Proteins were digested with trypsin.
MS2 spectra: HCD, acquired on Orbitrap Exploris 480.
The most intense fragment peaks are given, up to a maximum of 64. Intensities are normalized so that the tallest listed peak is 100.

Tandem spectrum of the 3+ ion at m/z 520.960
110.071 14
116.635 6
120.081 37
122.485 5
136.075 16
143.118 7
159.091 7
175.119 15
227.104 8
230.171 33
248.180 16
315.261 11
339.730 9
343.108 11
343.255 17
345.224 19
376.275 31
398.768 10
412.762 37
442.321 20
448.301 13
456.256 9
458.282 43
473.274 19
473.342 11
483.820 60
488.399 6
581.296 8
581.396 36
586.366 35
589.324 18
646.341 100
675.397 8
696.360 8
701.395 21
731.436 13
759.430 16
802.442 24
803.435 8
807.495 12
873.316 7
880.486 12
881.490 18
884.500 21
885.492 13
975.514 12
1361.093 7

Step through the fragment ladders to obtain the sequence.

With a charge of 3+, the precursor at m/z 520.960 amounts to 1559.858 Da as a neutral molecule.

From the C-terminus, the y series, with water plus one proton (19.018) as its origin:
y1 175.119: +156.101 = R
y3 345.224: +170.105 = maybe A + V, or G + L/I; order not shown
y5 586.366: +241.142 = maybe L/I + Q; order not shown
y6 701.395: +115.029 = D
y7 802.442: +101.047 = T
Gap between the last y ion and the whole peptide (MH+): 758.42 = unidentified residues

Reading the b ions from the N-terminus, with a proton (1.007) as the start:
b1 343.255: +342.248 = L/I with the terminal +229.16
b2 458.282: +115.027 = a gap consistent with D
b3 589.324: +131.042 = M
b4 646.341: +57.017 = G
b5 759.430: +113.089 = L/I
b7 975.514: +216.084 = maybe D + T, or E + S; order not shown

Sequence with mass gaps: (+229.16)-L[gap 115.027]MGLTD[gap 241.142][gap 170.105]R. Mass does not tell L from I, so L stands for either.

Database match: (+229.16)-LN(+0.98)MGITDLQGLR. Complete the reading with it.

Gap 115.027 -> N(+0.98) (115.027)
Gap 241.142 -> LQ (241.143)
Gap 170.105 -> GL (170.106)
Peptide mass: 1559.854 Da (calculated).

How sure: 99%
Peak labels:
* 646.341 = b4
* 458.282 = b2
* 586.366 = y5
* 230.171 = tag ion
* 802.442 = y7
* 701.395 = y6
* 345.224 = y3
* 589.324 = b3
* 343.255 = b1
* 759.430 = b5
* 175.119 = y1
* 731.436 = a5
* 975.514 = b7
* 315.261 = a1
* 456.256 = y4-NH3